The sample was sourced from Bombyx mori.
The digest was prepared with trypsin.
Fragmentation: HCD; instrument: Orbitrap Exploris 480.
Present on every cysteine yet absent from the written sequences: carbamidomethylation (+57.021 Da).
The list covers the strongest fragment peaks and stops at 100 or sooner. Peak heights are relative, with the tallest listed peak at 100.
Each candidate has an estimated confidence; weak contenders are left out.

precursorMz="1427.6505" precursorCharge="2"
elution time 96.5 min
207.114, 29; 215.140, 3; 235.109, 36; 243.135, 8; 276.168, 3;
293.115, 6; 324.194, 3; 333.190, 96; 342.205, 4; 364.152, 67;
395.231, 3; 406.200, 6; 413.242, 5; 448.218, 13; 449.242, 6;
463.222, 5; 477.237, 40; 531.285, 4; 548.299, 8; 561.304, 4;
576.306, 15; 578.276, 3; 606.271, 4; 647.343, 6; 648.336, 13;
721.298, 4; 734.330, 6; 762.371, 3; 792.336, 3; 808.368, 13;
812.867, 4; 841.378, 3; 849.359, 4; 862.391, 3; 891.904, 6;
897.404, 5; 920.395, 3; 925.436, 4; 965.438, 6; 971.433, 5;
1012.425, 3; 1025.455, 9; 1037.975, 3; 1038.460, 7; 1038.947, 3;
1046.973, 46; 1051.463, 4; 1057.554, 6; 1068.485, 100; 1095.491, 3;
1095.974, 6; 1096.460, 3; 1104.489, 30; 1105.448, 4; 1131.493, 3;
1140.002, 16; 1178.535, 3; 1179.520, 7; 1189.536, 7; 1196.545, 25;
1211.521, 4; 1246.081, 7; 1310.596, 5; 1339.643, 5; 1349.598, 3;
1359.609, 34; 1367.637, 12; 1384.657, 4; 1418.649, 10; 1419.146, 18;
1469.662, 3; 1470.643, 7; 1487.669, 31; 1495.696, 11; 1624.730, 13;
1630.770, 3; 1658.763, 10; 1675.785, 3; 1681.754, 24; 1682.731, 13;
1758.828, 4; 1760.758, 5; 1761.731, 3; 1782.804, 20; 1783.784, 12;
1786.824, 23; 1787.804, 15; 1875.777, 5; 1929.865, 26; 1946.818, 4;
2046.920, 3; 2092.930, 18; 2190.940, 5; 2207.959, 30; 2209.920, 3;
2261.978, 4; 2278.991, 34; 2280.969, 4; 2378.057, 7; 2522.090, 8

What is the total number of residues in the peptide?
A total of 24 residues.

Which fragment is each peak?
276.168 = y2 +TR; 333.190 = y3 +G; 448.218 = y4 +D; 561.304 = y5 +I; 648.336 = y6 +S; 808.368 = y7 +C; 971.433 = y8 +Y; 1068.485 = y9 +P; 1196.545 = y10 +Q; 1359.609 = y11 +Y; 1487.669 = y12 +Q; 1624.730 = y13 +H; 812.867 = y13^2; 1681.754 = y14 +G; 841.378 = y14^2; 1782.804 = y15 +T; 891.904 = y15^2; 1929.865 = y16 +F; 965.438 = y16^2; 2092.930 = y17 +Y; 1046.973 = y17^2; 2207.959 = y18 +N[Deamidated]; 1104.489 = y18^2; 2278.991 = y19 +A; 1140.002 = y19^2; 2378.057 = y20 +V; 1189.536 = y20^2; 1246.081 = y21^2 +L; 1310.596 = y22^2 +E; 235.109 = b2 +AY; 364.152 = b3 +E; 477.237 = b4 +L; 576.306 = b5 +V; 647.343 = b6 +A; 762.371 = b7 +N[Deamidated]; 925.436 = b8 +Y; 1367.637 = b12; 1495.696 = b13 +Q; 1658.763 = b14 +Y; 1786.824 = b15 +Q; 2046.920 = b17 +PY; 1051.463 = y9-NH3; 1178.535 = y10-H2O; 1179.520 = y10-NH3; 1469.662 = y12-H2O; 1470.643 = y12-NH3; 1038.460 = y17-NH3^2; 2190.940 = y18-NH3; 1095.974 = y18-NH3^2; 2261.978 = y19-NH3; 1131.493 = y19-NH3^2; 207.114 = a2; 449.242 = a4; 1339.643 = a12; 1630.770 = a14; 1758.828 = a15; 1418.649 = precursor-H2O^2; 1419.146 = precursor-NH3^2; 215.140 = internal EL-CO; 243.135 = internal EL; 293.115 = internal YE; 324.194 = internal ELV-H2O; 342.205 = internal ELV; 406.200 = internal YEL; 413.242 = internal ELVA

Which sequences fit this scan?
AYELVAN[Deamidated]YFTGHQYQPYCSIDGTR, 0.99

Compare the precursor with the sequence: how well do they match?
Computed m/z 1427.6425, giving +5.6 ppm error.

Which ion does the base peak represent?
m/z 1068.485 corresponds to y9, i.e. the last 9 residues (PYCSIDGTR), charge 1+.